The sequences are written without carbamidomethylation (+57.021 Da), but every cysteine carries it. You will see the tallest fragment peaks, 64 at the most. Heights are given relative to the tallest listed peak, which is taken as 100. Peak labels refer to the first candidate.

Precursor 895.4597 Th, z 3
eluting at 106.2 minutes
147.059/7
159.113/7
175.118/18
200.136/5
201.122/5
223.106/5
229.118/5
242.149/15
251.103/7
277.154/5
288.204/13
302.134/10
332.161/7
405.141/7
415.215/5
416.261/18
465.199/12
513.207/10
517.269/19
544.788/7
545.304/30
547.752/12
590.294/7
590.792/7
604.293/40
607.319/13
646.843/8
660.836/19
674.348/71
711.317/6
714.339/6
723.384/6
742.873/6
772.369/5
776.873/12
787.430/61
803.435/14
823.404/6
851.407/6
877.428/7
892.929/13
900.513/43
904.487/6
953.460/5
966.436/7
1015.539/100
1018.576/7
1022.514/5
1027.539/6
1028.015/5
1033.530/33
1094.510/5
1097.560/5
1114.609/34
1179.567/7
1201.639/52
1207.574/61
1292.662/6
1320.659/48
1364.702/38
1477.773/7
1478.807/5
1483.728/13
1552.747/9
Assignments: -
Best candidate: unknown
Observed mass: 2683.357 Da

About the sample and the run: The specimen is from Arabidopsis thaliana. Digestion protease: trypsin.